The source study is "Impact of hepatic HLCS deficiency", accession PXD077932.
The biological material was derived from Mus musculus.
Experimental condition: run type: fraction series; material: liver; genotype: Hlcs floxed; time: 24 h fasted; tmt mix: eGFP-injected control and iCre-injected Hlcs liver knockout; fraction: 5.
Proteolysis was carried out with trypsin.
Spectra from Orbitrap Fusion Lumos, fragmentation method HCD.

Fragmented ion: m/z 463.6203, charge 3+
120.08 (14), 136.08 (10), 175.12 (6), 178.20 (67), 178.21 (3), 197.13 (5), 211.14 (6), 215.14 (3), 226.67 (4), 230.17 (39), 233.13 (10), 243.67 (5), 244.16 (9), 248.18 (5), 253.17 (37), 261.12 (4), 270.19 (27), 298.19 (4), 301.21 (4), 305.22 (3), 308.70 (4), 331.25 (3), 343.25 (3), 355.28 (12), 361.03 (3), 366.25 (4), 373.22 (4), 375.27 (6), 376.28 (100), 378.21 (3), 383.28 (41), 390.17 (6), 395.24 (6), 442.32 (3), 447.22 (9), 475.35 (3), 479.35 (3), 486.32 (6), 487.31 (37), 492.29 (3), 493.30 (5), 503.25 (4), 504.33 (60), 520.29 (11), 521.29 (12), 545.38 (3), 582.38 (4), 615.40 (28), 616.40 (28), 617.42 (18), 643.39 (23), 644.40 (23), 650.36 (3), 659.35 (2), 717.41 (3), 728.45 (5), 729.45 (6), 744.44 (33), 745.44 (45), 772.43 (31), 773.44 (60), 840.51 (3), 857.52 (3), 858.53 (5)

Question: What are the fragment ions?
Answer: 376.28: y1; 504.33: y2; 617.42: y3; 270.19: b2; 383.28: b3; 643.39: b5; 772.43: b6; 486.32: y2-H2O; 487.31: y2-NH3; 244.16: y2-NH3++; 728.45: y4-H2O; 253.17: b2-NH3; 366.25: b3-NH3; 355.28: a3; 615.40: a5; 744.44: a6; 211.14: internal LP; 233.13: internal PY-CO; 261.12: internal PY; 390.17: internal PYE; 503.25: internal LPYE; 136.08: immonium Y; 230.17: intact tag

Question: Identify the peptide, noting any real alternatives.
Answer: IRLPYELQK(+229.16) (99%)

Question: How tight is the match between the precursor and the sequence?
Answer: The error is 0.0 ppm, given a calculated m/z of 463.6203.

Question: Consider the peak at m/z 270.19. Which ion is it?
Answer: At m/z 270.19 the ion is b2, which denotes the first 2 residues (IR), charge 1+.

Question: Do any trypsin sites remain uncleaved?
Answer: The peptide has 1, after R2.